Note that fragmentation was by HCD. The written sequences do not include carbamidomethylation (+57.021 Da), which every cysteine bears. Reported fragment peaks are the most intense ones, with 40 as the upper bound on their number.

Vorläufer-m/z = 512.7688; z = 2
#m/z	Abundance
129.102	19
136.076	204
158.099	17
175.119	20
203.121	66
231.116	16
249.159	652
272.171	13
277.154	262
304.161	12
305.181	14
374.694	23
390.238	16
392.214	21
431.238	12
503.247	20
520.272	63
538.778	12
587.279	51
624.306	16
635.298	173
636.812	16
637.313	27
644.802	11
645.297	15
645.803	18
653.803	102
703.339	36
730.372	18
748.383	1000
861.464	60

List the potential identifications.
1) YILDQSGTK	99%

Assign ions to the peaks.
305.18 y3+, 392.21 y4+, 520.27 y5+, 635.30 y6+, 748.38 y7+, 374.69 y7++, 861.46 y8+, 431.24 y8++, 277.15 b2+, 390.24 b3+, 129.10 y1-H2O+, 503.25 y5-NH3+, 730.37 y7-H2O+, 249.16 a2+, 136.08 immonium Y